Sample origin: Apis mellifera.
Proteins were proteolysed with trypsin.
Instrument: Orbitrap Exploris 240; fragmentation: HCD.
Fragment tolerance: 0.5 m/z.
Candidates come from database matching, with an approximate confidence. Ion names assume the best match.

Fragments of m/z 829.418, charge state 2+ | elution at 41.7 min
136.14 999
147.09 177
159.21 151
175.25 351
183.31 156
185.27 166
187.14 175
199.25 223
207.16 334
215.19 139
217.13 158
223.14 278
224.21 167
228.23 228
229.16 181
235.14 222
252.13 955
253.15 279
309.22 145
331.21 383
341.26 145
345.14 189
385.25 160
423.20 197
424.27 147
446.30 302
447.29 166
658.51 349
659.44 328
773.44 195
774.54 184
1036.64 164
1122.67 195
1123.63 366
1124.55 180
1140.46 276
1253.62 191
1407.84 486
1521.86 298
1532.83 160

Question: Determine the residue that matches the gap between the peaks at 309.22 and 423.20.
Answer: With a residue mass of 114.04, asparagine (N) matches the gap of 113.98.

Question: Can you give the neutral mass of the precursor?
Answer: By the relation M = (m/z − 1.00728) × 2, M is 1656.821 Da.

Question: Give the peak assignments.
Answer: 175.25 (y_1); 228.23 (y_2-18); 235.14 (b_2-17); 252.13 (b_2); 309.22 (b_3); 341.26 (y_3-18); 423.20 (b_4); 446.30 (y_4); 658.51 (y_6); 773.44 (y_7); 1122.67 (y_10)

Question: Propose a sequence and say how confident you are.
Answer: HNGNLSFDDIVSIAR
Probability: 99%

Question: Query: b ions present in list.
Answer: b2, b3 and b4.